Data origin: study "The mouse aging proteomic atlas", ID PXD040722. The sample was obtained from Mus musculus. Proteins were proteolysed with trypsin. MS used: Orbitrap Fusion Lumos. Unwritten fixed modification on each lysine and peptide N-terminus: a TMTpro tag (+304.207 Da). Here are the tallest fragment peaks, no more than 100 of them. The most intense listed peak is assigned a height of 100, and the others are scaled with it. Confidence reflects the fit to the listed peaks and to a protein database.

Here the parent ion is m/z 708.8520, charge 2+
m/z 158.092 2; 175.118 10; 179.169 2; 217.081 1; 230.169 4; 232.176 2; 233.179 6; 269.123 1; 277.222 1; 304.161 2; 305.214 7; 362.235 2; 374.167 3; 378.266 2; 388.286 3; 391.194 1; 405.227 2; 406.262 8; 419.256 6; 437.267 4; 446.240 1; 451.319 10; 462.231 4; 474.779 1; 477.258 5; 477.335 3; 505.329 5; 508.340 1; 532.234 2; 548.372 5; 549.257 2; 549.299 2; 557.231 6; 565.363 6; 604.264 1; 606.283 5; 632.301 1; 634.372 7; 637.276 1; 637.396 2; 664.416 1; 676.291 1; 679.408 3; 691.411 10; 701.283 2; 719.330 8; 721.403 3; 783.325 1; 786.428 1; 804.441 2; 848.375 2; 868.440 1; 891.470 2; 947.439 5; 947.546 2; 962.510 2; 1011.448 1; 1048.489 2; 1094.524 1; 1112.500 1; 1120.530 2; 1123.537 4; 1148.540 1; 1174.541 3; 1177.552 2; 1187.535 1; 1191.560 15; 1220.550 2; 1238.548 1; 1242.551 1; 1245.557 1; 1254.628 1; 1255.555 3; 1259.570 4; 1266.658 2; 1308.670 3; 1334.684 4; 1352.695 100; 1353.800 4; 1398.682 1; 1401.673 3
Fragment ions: 175.118 y1 +R | 304.161 y2 +E | 391.194 y3 +S | 462.231 y4 +A | 549.257 y5 +S | 783.325 y7 +SM[Oxidation] | 1011.448 y9 +VE | 406.262 b1 +T | 505.329 b2 +V | 634.372 b3 +E | 721.403 b4 +S | 868.440 b5 +M[Oxidation] | 158.092 y1-NH3 | 374.167 y3-NH3 | 532.234 y5-NH3 | 632.301 y6-CH4SO | 719.330 y7-CH4SO | 848.375 y8-CH4SO | 947.439 y9-CH4SO | 804.441 b5-CH4SO | 891.470 b6-CH4SO | 962.510 b7-CH4SO | 378.266 a1 | 477.335 a2 | 305.214 whole tag
Best candidate: TVESM[Oxidation]SASER
Estimated probability: 0.99
Theoretical neutral mass: 1415.6887 Da
Error: +0.5 ppm
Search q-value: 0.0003
From protein: DENN domain-containing protein 3 (Dennd3, A2RT67)
Residues: 681-690
Protein's organism: Mus musculus
Residues the ladder does not order: none